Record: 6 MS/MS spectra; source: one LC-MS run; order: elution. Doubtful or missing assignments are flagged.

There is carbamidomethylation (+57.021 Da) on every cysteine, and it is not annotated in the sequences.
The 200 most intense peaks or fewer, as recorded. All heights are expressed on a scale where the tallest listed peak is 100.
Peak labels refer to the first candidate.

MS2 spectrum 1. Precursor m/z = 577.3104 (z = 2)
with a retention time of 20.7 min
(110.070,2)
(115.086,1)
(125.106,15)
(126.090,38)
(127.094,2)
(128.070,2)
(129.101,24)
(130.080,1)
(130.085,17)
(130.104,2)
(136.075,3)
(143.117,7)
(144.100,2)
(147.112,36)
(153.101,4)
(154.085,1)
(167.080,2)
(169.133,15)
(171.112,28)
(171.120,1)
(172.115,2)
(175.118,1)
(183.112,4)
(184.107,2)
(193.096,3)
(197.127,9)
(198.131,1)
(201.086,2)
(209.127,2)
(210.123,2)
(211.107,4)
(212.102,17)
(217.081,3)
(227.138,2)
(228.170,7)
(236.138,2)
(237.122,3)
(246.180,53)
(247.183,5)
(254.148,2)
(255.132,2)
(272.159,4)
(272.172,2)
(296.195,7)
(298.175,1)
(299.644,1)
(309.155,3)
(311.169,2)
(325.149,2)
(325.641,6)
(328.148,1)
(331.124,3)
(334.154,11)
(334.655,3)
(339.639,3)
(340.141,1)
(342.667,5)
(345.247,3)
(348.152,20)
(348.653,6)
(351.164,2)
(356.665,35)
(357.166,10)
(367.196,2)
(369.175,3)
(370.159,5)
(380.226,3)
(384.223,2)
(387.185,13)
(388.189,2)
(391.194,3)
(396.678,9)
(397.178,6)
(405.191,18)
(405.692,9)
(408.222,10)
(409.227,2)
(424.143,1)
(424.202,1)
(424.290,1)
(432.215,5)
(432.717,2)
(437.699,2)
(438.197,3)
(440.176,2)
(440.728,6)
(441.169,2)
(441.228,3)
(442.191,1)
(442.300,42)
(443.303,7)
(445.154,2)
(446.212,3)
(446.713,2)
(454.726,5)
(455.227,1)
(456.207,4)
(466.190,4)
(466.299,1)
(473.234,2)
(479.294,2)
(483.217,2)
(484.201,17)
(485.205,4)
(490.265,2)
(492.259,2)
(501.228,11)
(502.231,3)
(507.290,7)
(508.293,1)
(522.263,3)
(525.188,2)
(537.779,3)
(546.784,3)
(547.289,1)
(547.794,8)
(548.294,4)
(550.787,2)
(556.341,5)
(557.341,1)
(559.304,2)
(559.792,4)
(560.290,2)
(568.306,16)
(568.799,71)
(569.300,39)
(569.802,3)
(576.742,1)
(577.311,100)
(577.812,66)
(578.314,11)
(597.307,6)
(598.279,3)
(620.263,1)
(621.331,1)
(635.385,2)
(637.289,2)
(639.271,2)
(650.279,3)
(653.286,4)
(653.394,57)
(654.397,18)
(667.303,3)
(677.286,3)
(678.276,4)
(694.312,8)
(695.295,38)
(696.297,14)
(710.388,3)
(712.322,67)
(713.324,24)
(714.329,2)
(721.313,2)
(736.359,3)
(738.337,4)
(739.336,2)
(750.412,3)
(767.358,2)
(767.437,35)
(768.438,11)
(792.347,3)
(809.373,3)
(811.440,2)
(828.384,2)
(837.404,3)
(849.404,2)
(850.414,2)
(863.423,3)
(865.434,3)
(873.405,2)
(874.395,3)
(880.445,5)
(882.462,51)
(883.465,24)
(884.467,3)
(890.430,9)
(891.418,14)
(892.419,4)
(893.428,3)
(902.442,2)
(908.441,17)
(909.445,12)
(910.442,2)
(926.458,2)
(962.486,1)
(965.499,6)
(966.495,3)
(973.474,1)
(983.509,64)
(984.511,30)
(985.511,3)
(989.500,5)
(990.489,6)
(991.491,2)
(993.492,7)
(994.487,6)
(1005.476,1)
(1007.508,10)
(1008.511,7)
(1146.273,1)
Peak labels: 147.112: y(1) +K | 246.180: y(2) +V | 345.247: y(3) +V | 442.300: y(4) +P | 556.341: y(5) +N | 653.394: y(6) +P | 767.437: y(7) +N | 384.223: y(7)²⁺ | 882.462: y(8) +D | 983.509: y(9) +T | 492.259: y(9)²⁺ | 171.112: b(1) +(+42.01)-K | 272.159: b(2) +T | 387.185: b(3) +D | 501.228: b(4) +N | 598.279: b(5) +P | 299.644: b(5)²⁺ | 712.322: b(6) +N | 356.665: b(6)²⁺ | 809.373: b(7) +P | 405.191: b(7)²⁺ | 908.441: b(8) +V | 454.726: b(8)²⁺ | 1007.508: b(9) +V | 129.101: y(1)-H2O | 130.085: y(1)-NH3 | 228.170: y(2)-H2O | 424.290: y(4)-H2O | 750.412: y(7)-NH3 | 865.434: y(8)-NH3 | 965.499: y(9)-H2O | 254.148: b(2)-H2O | 255.132: b(2)-NH3 | 369.175: b(3)-H2O | 370.159: b(3)-NH3 | 483.217: b(4)-H2O | 484.201: b(4)-NH3 | 694.312: b(6)-H2O | 695.295: b(6)-NH3 | 348.152: b(6)-NH3²⁺ | 792.347: b(7)-NH3 | 396.678: b(7)-NH3²⁺ | 890.430: b(8)-H2O | 891.418: b(8)-NH3 | 446.212: b(8)-NH3²⁺ | 989.500: b(9)-H2O | 990.489: b(9)-NH3 | 143.117: a(1) | 473.234: a(4) | 880.445: a(8) | 568.306: p-H2O²⁺ | 568.799: p-NH3²⁺ | 577.311: p²⁺ | 169.133: internal-PV-CO | 184.107: internal-NP-CO | 197.127: internal-PV | 212.102: internal-NP | 217.081: internal-TD | 296.195: internal-PVV | 309.155: internal-PNP | 311.169: internal-NPV | 331.124: internal-TDN | 408.222: internal-PNPV | 441.169: internal-DNPN | 507.290: internal-PNPVV | 130.104: y(1)-H2O iso1 | 172.115: b(1) iso1 | 198.131: internal-PV iso1 | 247.183: y(2) iso1 | 348.653: b(6)-NH3²⁺ iso1 | 357.166: b(6)²⁺ iso1 | 388.189: b(3) iso1 | 397.178: b(7)-NH3²⁺ iso1 | 405.692: b(7)²⁺ iso1 | 409.227: internal-PNPV iso1 | 443.303: y(4) iso1 | 446.713: b(8)-NH3²⁺ iso1 | 455.227: b(8)²⁺ iso1 | 485.205: b(4)-NH3 iso1 | 502.231: b(4) iso1 | 508.293: internal-PNPVV iso1 | 557.341: y(5) iso1 | 569.300: p-NH3²⁺ iso1 | 569.802: p-NH3²⁺ iso2 | 577.812: p²⁺ iso1 | 578.314: p²⁺ iso2 | 654.397: y(6) iso1 | 696.297: b(6)-NH3 iso1 | 713.324: b(6) iso1 | 714.329: b(6) iso2 | 768.438: y(7) iso1 | 883.465: y(8) iso1 | 884.467: y(8) iso2 | 892.419: b(8)-NH3 iso1 | 893.428: b(8)-NH3 iso2 | 909.445: b(8) iso1 | 910.442: b(8) iso2 | 966.495: y(9)-H2O iso1 | 984.511: y(9) iso1 | 985.511: y(9) iso2 | 991.491: b(9)-NH3 iso1 | 1008.511: b(9) iso1
Possible peptides:
1) (+42.01)-KTDNPNPVVK 90%
Species: Flavobacterium johnsoniae

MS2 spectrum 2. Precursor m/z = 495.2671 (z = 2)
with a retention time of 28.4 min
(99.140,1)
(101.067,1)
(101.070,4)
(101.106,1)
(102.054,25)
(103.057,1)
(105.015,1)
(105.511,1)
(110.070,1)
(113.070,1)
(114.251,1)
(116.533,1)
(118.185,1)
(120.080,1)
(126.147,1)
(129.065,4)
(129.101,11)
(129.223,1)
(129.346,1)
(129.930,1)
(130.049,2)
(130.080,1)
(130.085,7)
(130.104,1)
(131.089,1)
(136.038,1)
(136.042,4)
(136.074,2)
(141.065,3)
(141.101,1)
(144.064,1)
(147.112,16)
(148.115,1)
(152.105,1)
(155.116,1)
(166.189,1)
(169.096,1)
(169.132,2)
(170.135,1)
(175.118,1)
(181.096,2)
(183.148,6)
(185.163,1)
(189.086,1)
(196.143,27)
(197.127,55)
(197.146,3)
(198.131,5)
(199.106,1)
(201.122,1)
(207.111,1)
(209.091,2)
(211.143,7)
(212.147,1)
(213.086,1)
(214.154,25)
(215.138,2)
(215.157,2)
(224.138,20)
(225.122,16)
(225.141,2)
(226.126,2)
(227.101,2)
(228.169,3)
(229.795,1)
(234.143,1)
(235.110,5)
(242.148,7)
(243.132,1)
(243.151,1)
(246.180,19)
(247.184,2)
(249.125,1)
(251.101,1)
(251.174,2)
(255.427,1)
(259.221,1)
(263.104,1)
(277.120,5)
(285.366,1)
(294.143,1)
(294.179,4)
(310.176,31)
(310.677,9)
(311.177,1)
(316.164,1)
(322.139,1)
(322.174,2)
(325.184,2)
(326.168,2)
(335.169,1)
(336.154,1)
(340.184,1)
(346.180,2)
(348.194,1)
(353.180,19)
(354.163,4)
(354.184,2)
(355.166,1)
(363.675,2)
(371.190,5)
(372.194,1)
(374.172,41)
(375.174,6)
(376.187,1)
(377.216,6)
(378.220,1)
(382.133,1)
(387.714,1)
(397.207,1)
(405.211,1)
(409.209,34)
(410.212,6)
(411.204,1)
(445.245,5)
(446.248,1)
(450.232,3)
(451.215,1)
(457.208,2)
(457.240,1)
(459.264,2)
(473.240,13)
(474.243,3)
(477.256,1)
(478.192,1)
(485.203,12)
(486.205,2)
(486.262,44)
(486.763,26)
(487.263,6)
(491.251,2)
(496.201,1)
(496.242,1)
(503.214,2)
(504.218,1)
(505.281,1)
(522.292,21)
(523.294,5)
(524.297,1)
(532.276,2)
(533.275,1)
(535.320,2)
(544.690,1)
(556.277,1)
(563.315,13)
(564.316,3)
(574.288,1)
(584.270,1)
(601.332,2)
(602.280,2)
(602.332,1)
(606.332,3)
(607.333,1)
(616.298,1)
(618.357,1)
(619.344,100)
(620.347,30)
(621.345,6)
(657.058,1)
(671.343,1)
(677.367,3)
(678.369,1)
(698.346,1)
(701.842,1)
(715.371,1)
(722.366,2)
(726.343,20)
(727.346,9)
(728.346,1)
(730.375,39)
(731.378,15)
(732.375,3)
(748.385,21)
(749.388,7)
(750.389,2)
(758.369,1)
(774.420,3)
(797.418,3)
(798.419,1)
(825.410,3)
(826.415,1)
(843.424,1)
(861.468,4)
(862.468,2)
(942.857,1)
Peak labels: 147.112: y(1) +K | 246.180: y(2) +V | 409.209: y(3) +M(+31.99) | 522.292: y(4) +L | 619.344: y(5) +P | 310.176: y(5)²⁺ | 748.385: y(6) +E | 861.468: y(7) +L | 242.148: b(2) +QL | 371.190: b(3) +E | 843.424: b(7) | 129.101: y(1)-H2O | 130.085: y(1)-NH3 | 228.169: y(2)-H2O | 730.375: y(6)-H2O | 224.138: b(2)-H2O | 225.122: b(2)-NH3 | 353.180: b(3)-H2O | 354.163: b(3)-NH3 | 450.232: b(4)-H2O | 451.215: b(4)-NH3 | 563.315: b(5)-H2O | 726.343: b(6)-H2O | 825.410: b(7)-H2O | 101.070: a(1) | 214.154: a(2) | 486.262: p-H2O²⁺ | 183.148: internal-PL-CO | 199.106: internal-EP-CO | 209.091: internal-EP-H2O | 211.143: internal-PL | 215.138: internal-LE-CO | 227.101: internal-EP | 235.110: internal-M(+31.99)V-CO | 243.132: internal-LE | 249.125: internal-LM(+31.99)-CO | 263.104: internal-M(+31.99)V | 277.120: internal-LM(+31.99) | 322.174: internal-LEP-H2O | 340.184: internal-LEP | 374.172: internal-PLM(+31.99) | 376.187: internal-LM(+31.99)V | 473.240: internal-PLM(+31.99)V | 503.214: internal-EPLM(+31.99) | 101.106: imm. K | 102.054: imm. E | 103.057: imm. E iso1 | 131.089: y(1)-NH3 iso1 | 148.115: y(1) iso1 | 212.147: internal-PL iso1 | 215.157: a(2) iso1 | 225.141: b(2)-H2O iso1 | 226.126: b(2)-NH3 iso1 | 243.151: b(2) iso1 | 247.184: y(2) iso1 | 310.677: y(5)²⁺ iso1 | 311.177: y(5)²⁺ iso2 | 354.184: b(3)-H2O iso1 | 355.166: b(3)-NH3 iso1 | 372.194: b(3) iso1 | 375.174: internal-PLM(+31.99) iso1 | 410.212: y(3) iso1 | 474.243: internal-PLM(+31.99)V iso1 | 486.763: p-H2O²⁺ iso1 | 487.263: p-H2O²⁺ iso2 | 504.218: internal-EPLM(+31.99) iso1 | 523.294: y(4) iso1 | 524.297: y(4) iso2 | 564.316: b(5)-H2O iso1 | 620.347: y(5) iso1 | 621.345: y(5) iso2 | 727.346: b(6)-H2O iso1 | 728.346: b(6)-H2O iso2 | 731.378: y(6)-H2O iso1 | 732.375: y(6)-H2O iso2 | 749.388: y(6) iso1 | 750.389: y(6) iso2 | 826.415: b(7)-H2O iso1 | 862.468: y(7) iso1
Possible peptides:
1) QLEPLM(+31.99)VK 90%
Species: Flavobacterium johnsoniae

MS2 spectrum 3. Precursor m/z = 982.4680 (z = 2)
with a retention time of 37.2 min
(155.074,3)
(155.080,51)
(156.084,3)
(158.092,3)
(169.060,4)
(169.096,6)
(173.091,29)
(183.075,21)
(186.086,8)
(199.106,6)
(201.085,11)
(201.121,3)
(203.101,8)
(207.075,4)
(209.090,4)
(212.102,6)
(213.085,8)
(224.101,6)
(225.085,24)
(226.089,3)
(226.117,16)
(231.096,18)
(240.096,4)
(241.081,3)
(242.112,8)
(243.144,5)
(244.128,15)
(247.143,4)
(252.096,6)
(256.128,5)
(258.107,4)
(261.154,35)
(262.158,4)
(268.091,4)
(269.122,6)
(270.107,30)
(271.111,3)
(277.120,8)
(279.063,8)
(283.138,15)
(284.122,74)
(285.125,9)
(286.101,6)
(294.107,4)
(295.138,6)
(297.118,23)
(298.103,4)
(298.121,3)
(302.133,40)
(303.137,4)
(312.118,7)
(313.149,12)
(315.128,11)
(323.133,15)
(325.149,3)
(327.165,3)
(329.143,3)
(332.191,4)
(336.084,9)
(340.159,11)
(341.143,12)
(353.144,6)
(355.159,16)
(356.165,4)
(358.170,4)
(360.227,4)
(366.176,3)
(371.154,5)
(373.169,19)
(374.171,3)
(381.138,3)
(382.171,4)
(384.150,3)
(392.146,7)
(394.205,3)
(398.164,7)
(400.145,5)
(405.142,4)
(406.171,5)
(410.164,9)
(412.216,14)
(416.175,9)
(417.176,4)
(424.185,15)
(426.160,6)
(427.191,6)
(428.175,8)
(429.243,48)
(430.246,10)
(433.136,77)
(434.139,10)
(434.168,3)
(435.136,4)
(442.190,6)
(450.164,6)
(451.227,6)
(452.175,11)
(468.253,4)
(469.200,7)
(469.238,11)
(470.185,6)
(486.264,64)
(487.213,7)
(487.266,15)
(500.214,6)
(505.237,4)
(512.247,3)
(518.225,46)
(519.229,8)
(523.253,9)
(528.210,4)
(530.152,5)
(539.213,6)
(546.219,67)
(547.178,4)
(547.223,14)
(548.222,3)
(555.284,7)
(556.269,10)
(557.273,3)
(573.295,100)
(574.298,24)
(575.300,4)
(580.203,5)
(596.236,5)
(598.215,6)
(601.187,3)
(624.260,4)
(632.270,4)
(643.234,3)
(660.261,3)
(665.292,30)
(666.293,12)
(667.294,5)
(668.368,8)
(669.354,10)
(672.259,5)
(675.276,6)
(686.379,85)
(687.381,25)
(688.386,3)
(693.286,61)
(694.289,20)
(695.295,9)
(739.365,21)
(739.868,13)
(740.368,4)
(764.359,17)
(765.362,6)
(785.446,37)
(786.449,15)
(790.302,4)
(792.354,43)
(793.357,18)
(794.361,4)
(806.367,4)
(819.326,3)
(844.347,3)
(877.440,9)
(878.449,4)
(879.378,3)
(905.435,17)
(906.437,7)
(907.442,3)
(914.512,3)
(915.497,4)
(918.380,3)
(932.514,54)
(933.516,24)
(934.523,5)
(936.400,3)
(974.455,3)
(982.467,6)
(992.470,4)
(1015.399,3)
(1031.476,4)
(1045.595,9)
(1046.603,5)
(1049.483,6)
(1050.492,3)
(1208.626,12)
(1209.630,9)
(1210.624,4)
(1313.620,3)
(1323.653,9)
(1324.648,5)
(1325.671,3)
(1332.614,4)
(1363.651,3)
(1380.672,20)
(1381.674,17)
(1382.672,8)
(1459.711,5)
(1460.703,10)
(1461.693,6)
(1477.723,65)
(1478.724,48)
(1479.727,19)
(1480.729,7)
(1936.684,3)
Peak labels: 261.154: y(2) +NK | 332.191: y(3) +A | 429.243: y(4) +P | 486.264: y(5) +G | 573.295: y(6) +S | 686.379: y(7) +L | 785.446: y(8) +V | 932.514: y(9) +F | 1045.595: y(10) +I | 1208.626: y(11) +M(+31.99) | 1323.653: y(12) +D | 1380.672: y(13) +G | 1477.723: y(14) +P | 739.365: y(14)²⁺ | 173.091: b(2) +AT | 302.133: b(3) +E | 373.169: b(4) +A | 487.213: b(5) +N | 243.144: y(2)-H2O | 244.128: y(2)-NH3 | 412.216: y(4)-NH3 | 469.238: y(5)-NH3 | 555.284: y(6)-H2O | 556.269: y(6)-NH3 | 668.368: y(7)-H2O | 669.354: y(7)-NH3 | 914.512: y(9)-H2O | 1363.651: y(13)-NH3 | 1459.711: y(14)-H2O | 1460.703: y(14)-NH3 | 155.080: b(2)-H2O | 284.122: b(3)-H2O | 355.159: b(4)-H2O | 469.200: b(5)-H2O | 470.185: b(5)-NH3 | 624.260: b(7)-NH3 | 1015.399: b(10)-NH3 | 982.467: p²⁺ | 158.092: internal-AN-CO | 169.096: internal-PA | 183.075: internal-EA-H2O | 186.086: internal-AN | 201.085: internal-EA | 201.121: internal-LS | 203.101: internal-TE-CO | 212.102: internal-NP | 213.085: internal-TE-H2O | 224.101: internal-SGP-H2O | 226.117: internal-GPA | 231.096: internal-TE | 242.112: internal-SGP | 247.143: internal-FV | 269.122: internal-NPG | 270.107: internal-PGD | 277.120: internal-M(+31.99)I | 279.063: internal-DM(+31.99) | 283.138: internal-ANP | 297.118: internal-EAN-H2O | 313.149: internal-SGPA | 315.128: internal-EAN | 336.084: internal-GDM(+31.99) | 340.159: internal-ANPG | 360.227: internal-IFV | 384.150: internal-NPGD | 392.146: internal-DM(+31.99)I | 416.175: internal-TEAN | 424.185: internal-M(+31.99)IF | 433.136: internal-PGDM(+31.99) | 523.253: internal-M(+31.99)IFV | 539.213: internal-DM(+31.99)IF | 546.219: internal-PGDM(+31.99)I | 693.286: internal-PGDM(+31.99)IF | 156.084: b(2)-H2O iso1 | 262.158: y(2) iso1 | 271.111: internal-PGD iso1 | 285.125: b(3)-H2O iso1 | 298.121: internal-EAN-H2O iso1 | 303.137: b(3) iso1 | 356.165: b(4)-H2O iso1 | 374.171: b(4) iso1 | 417.176: internal-TEAN iso1 | 430.246: y(4) iso1 | 434.139: internal-PGDM(+31.99) iso1 | 487.266: y(5) iso1 | 547.223: internal-PGDM(+31.99)I iso1 | 548.222: internal-PGDM(+31.99)I iso2 | 557.273: y(6)-NH3 iso1 | 574.298: y(6) iso1 | 575.300: y(6) iso2 | 687.381: y(7) iso1 | 688.386: y(7) iso2 | 694.289: internal-PGDM(+31.99)IF iso1 | 695.295: internal-PGDM(+31.99)IF iso2 | 739.868: y(14)²⁺ iso1 | 740.368: y(14)²⁺ iso2 | 786.449: y(8) iso1 | 933.516: y(9) iso1 | 934.523: y(9) iso2 | 1046.603: y(10) iso1 | 1209.630: y(11) iso1 | 1210.624: y(11) iso2 | 1324.648: y(12) iso1 | 1381.674: y(13) iso1 | 1382.672: y(13) iso2 | 1478.724: y(14) iso1 | 1479.727: y(14) iso2 | 1480.729: y(14) iso3
Possible peptides:
1) ATEANPGDM(+31.99)IFVLSGPANK 90%
Species: Flavobacterium johnsoniae

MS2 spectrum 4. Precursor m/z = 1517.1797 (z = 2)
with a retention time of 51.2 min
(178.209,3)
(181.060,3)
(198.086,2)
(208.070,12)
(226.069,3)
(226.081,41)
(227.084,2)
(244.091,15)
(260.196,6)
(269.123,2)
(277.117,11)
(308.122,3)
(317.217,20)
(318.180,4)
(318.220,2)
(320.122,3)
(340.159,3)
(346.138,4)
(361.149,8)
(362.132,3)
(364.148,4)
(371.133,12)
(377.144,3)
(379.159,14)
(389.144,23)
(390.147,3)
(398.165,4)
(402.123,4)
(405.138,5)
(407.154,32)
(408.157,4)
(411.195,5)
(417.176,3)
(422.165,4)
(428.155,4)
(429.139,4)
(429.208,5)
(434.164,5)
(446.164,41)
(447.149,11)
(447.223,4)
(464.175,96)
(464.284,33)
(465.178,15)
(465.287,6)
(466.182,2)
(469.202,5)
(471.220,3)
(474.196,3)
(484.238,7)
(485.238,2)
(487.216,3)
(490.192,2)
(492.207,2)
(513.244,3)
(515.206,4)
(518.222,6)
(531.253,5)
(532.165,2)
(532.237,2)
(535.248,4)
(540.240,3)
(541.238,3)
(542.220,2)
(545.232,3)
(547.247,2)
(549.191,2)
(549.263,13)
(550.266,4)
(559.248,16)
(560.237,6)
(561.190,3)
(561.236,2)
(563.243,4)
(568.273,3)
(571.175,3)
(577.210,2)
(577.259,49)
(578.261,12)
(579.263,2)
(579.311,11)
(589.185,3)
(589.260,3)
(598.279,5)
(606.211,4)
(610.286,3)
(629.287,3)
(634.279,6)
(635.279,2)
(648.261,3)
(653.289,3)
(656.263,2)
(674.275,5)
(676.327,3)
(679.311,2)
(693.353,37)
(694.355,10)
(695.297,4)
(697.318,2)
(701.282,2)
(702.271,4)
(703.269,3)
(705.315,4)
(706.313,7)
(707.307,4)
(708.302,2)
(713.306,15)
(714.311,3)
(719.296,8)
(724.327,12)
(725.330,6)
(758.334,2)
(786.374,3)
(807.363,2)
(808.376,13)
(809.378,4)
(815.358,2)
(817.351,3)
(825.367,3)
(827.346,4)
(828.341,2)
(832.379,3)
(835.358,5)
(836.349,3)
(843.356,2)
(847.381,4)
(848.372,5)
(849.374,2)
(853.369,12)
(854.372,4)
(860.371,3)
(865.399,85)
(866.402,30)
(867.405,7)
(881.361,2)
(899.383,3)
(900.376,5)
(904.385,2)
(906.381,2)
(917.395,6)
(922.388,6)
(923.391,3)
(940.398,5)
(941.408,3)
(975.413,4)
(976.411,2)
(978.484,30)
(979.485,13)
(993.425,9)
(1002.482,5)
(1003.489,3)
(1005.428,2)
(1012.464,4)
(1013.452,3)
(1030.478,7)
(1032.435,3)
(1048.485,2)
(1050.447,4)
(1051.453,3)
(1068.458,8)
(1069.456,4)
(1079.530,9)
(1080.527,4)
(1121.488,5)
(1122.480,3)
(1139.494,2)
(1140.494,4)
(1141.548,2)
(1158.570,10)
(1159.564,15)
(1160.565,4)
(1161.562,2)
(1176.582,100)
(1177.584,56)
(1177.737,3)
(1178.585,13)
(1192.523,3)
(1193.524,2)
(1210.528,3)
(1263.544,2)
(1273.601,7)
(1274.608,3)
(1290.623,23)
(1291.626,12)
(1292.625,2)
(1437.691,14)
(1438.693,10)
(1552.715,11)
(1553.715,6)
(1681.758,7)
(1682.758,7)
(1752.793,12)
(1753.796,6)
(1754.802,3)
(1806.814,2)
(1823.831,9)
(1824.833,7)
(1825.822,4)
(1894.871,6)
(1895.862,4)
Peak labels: 260.196: y(2) +IK | 317.217: y(3) +G | 464.284: y(4) +F | 579.311: y(5) +D | 693.353: y(6) +N | 808.376: y(7) +D | 865.399: y(8) +G | 978.484: y(9) +L | 1079.530: y(10) +T | 1176.582: y(11) +P | 1290.623: y(12) +N | 1437.691: y(13) +F | 1552.715: y(14) +D | 1681.758: y(15) +E | 1752.793: y(16) +A | 1823.831: y(17) +A | 1894.871: y(18) +A | 244.091: b(2) +(+42.01)-NS | 407.154: b(3) +Y | 464.175: b(4) +G | 577.259: b(5) +I | 724.327: b(6) +F | 853.369: b(7) +E | 940.398: b(8) +S | 1068.458: b(10) +AG | 1139.494: b(11) +A | 1210.528: b(12) +A | 676.327: y(6)-NH3 | 848.372: y(8)-NH3 | 1158.570: y(11)-H2O | 1159.564: y(11)-NH3 | 1273.601: y(12)-NH3 | 832.379: y(15)-H2O²⁺ | 1806.814: y(17)-NH3 | 226.081: b(2)-H2O | 389.144: b(3)-H2O | 446.164: b(4)-H2O | 447.149: b(4)-NH3 | 559.248: b(5)-H2O | 560.237: b(5)-NH3 | 706.313: b(6)-H2O | 835.358: b(7)-H2O | 836.349: b(7)-NH3 | 922.388: b(8)-H2O | 993.425: b(9)-H2O | 1050.447: b(10)-H2O | 1121.488: b(11)-H2O | 1192.523: b(12)-H2O | 379.159: a(3) | 549.263: a(5) | 277.117: internal-FE | 308.122: internal-SYG | 318.180: internal-GIF | 320.122: internal-DFG | 346.138: internal-FES-H2O | 364.148: internal-FES | 377.144: internal-DFN | 402.123: internal-GDND | 434.164: internal-NDFG | 447.223: internal-GIFE | 474.196: internal-DFNP | 484.238: internal-PTLGD | 598.279: internal-PTLGDN | 227.084: b(2)-H2O iso1 | 318.220: y(3) iso1 | 390.147: b(3)-H2O iso1 | 408.157: b(3) iso1 | 465.178: b(4) iso1 | 465.287: y(4) iso1 | 466.182: b(4) iso2 | 485.238: internal-PTLGD iso1 | 550.266: a(5) iso1 | 561.236: b(5)-NH3 iso1 | 578.261: b(5) iso1 | 579.263: b(5) iso2 | 694.355: y(6) iso1 | 725.330: b(6) iso1 | 809.378: y(7) iso1 | 849.374: y(8)-NH3 iso1 | 854.372: b(7) iso1 | 866.402: y(8) iso1 | 867.405: y(8) iso2 | 923.391: b(8)-H2O iso1 | 941.408: b(8) iso1 | 979.485: y(9) iso1 | 1051.453: b(10)-H2O iso1 | 1069.456: b(10) iso1 | 1080.527: y(10) iso1 | 1160.565: y(11)-NH3 iso1 | 1161.562: y(11)-NH3 iso2 | 1177.584: y(11) iso1 | 1178.585: y(11) iso2 | 1193.524: b(12)-H2O iso1 | 1274.608: y(12)-NH3 iso1 | 1291.626: y(12) iso1 | 1292.625: y(12) iso2 | 1438.693: y(13) iso1 | 1553.715: y(14) iso1 | 1682.758: y(15) iso1 | 1753.796: y(16) iso1 | 1754.802: y(16) iso2 | 1824.833: y(17) iso1 | 1825.822: y(17) iso2 | 1895.862: y(18) iso1
Possible peptides:
1) (+42.01)-NSYGIFESAGAAAAEDFNPTLGDNDFGIK 90%
Species: Flavobacterium johnsoniae

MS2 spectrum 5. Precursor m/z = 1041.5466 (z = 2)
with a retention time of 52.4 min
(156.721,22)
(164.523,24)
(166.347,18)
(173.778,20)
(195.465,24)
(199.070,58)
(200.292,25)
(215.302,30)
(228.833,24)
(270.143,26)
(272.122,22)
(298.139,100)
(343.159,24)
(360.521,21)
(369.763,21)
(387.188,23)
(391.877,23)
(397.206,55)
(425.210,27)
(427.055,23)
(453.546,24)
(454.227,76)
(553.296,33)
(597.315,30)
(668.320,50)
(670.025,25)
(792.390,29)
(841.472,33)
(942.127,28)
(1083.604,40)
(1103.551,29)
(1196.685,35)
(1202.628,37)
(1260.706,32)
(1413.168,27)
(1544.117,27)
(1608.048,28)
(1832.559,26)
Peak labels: 1103.551: y(10) | 1202.628: y(11) +V | 199.070: b(2) +(+26.02)-DG | 298.139: b(3) +V | 397.206: b(4) +V | 454.227: b(5) +G | 553.296: b(6) +V | 668.320: b(7) +D | 270.143: a(3) | 272.122: internal-GVD | 343.159: internal-ENV
Possible peptides:
1) (+26.02)-DGVVGVDLVVEAATENVELK 40%

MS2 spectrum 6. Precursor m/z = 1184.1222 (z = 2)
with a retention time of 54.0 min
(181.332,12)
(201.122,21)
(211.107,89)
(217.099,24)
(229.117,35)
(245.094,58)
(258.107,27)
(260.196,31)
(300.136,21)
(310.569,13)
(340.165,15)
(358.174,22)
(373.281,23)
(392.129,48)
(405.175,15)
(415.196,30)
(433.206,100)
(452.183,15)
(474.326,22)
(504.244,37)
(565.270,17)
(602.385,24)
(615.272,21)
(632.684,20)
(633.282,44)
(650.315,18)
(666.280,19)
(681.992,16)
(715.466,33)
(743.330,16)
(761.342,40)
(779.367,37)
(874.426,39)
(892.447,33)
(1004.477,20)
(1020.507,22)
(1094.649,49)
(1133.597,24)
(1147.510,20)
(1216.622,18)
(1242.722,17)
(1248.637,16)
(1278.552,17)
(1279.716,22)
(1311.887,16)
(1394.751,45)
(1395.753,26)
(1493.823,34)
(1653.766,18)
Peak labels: 260.196: y(2) +IK | 373.281: y(3) +L | 474.326: y(4) +T | 602.385: y(5) +Q | 715.466: y(6) +I | 1094.649: y(9) +HEI | 1279.716: y(11) +NA | 1394.751: y(12) +D | 1493.823: y(13) +V | 229.117: b(2) +(+42.01)-VS | 433.206: b(4) +FG | 504.244: b(5) +A | 633.282: b(6) +E | 761.342: b(7) +Q | 874.426: b(8) +I | 211.107: b(2)-H2O | 358.174: b(3)-H2O | 415.196: b(4)-H2O | 615.272: b(6)-H2O | 743.330: b(7)-H2O | 201.122: a(2) | 258.107: internal-EQ | 405.175: internal-FGAE | 452.183: internal-NAHE | 1395.753: y(12) iso1
Possible peptides:
1) (+42.01)-VSFGAEQIVDNAHEIIQTLIK 90%
Species: Flavobacterium johnsoniae

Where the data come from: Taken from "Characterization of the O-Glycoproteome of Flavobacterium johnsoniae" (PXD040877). The specimen is from Flavobacterium johnsoniae UW101. Conditions of this sample: strain: UW101; material: soluble fraction; extract: SDS-PAGE gel bands, trypsin digest. Digestion of the proteins employed trypsin. MS/MS acquired on Orbitrap Fusion Lumos.